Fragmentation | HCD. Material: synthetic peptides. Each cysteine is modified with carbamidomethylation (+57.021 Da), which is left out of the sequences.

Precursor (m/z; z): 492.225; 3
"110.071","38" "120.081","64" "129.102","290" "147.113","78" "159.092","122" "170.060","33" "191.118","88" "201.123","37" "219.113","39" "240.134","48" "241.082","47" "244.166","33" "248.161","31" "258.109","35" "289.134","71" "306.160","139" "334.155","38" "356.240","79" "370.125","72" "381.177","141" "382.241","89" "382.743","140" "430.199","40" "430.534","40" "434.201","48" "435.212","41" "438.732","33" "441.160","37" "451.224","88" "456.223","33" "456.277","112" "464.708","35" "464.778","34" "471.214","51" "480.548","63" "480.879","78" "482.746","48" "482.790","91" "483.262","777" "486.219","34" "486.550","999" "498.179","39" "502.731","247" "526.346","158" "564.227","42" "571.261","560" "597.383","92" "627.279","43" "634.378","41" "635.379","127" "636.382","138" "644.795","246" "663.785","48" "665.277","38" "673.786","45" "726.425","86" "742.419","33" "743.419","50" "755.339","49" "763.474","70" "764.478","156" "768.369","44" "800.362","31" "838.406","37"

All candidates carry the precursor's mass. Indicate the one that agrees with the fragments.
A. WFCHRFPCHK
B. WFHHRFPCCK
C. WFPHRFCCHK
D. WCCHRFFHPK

Select B (WFHHRFPCCK).

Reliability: 0.99
Fragment annotation: 110.071 -> imm H | 120.081 -> imm F | 129.102 -> y1-H2O | 147.113 -> y1 | 159.092 -> imm W | 289.134 -> y2-H2O | 306.160 -> a2 | 334.155 -> b2 | 381.177 -> y8 3+ | 430.199 -> y9 3+ | 430.534 -> y9 3+ isotope | 434.201 -> y6 2+ | 456.223 -> b6 2+ | 471.214 -> b3 | 486.219 -> precursor-H2O 3+ | 486.550 -> precursor-NH3 3+ | 502.731 -> y7 2+ | 564.227 -> y4 | 571.261 -> y8 2+ | 644.795 -> y9 2+